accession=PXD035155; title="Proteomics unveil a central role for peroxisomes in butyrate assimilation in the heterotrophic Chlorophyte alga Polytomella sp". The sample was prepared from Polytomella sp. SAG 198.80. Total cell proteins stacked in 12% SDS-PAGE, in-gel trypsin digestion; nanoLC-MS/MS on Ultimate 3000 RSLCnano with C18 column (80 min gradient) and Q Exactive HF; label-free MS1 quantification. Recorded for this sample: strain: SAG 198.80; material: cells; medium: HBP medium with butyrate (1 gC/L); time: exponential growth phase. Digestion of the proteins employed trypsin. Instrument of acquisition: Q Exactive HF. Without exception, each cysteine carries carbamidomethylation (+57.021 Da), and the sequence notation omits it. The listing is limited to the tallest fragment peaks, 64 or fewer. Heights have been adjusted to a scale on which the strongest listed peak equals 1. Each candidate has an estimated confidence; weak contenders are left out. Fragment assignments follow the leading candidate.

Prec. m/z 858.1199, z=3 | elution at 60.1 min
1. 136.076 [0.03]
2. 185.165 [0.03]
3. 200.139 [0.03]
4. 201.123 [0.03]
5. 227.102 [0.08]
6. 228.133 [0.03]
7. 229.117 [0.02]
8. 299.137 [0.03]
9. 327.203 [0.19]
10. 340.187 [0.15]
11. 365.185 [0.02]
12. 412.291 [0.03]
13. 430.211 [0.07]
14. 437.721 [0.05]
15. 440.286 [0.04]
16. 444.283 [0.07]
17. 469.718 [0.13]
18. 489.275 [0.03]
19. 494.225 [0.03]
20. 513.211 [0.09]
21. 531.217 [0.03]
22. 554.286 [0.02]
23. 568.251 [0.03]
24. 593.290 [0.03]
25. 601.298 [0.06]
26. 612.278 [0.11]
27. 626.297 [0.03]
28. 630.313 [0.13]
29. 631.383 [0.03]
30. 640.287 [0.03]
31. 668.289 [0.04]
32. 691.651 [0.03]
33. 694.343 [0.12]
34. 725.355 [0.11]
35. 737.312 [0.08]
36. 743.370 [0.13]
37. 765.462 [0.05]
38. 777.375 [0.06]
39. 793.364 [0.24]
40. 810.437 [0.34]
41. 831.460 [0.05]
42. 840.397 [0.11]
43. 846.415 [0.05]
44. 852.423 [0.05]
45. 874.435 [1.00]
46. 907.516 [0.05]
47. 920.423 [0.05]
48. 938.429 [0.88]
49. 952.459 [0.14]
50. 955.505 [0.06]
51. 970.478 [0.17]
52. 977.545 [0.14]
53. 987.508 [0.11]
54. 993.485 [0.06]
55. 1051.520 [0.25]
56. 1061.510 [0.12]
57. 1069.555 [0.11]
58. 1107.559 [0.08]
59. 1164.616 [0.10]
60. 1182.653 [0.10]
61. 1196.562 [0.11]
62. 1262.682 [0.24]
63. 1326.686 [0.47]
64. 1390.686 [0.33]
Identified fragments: {"y3": 365.185, "y4": 494.225, "y6": 694.343, "y8": 938.429, "y8²⁺": 469.718, "y9": 1051.520, "y12": 1390.686, "b3": 327.203, "b4": 440.286, "b11": 1182.653, "y2-H2O": 200.139, "y2-NH3": 201.123, "y7-CH4SO": 777.375, "y8-CH4SO": 874.435, "y8-H2O": 920.423, "y8-CH4SO²⁺": 437.721, "y12-CH4SO": 1326.686, "b8-NH3": 852.423, "b12-NH3": 1262.682, "a2": 185.165, "a4": 412.291, "internal-PNS": 299.137, "internal-LPE": 340.187}
Peptide candidates:
* VINIPNSMTVLPELLPM[Oxidation]SIEM[Oxidation]AK (prob. 0.90)
Mods: oxidation on M17 and oxidation on M21
Molecular formula: C113H194N26O35S3
Calculated monoisotopic mass: 2571.3362 Da
Backbone bonds with an ion: 8 of 22
Protein: RmlD-like substrate binding domain-containing protein (PPAR00522_LOCUS10480, A0A7S0YFU6)
Location: 182-204
Measured neutral mass: 2571.338 Da
Order not shown by the fragments: V1-N3, P5-L11, P12-L14, P16-M17, S18-I19, M21-K23